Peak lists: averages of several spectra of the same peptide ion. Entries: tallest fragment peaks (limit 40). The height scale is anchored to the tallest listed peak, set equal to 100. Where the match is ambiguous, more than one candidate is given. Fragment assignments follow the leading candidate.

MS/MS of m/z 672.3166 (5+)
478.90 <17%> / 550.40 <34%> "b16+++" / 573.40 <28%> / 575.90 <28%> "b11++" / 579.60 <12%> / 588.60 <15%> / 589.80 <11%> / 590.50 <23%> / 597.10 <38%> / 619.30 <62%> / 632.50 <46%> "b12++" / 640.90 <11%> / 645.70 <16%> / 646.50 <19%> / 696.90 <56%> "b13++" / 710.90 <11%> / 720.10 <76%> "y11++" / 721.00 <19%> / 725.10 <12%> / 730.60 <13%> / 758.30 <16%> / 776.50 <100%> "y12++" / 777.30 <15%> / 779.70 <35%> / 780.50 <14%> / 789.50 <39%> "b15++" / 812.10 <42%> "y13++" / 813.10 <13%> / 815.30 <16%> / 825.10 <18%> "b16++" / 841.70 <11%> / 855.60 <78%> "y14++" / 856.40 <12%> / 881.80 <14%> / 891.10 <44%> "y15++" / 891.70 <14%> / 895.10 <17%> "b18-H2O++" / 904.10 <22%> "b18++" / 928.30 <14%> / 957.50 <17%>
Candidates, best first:
#1 HM(ox)TADAAAHEVIEGQASALEELDDEYLKER, fairly high
Modifications: oxidation on M2
Elemental formula: C141H221N39O54S
Explained intensity: 55%
From protein: Phosphoenolpyruvate-protein phosphotransferase (ptsI, P08839)
Residues the ladder does not order: H1-V11, G14-Q15, E20-R30

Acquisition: This one is from Escherichia coli. Which fragmentation method? CID. Fragments were measured at unit resolution, so match them within 0.5 m/z.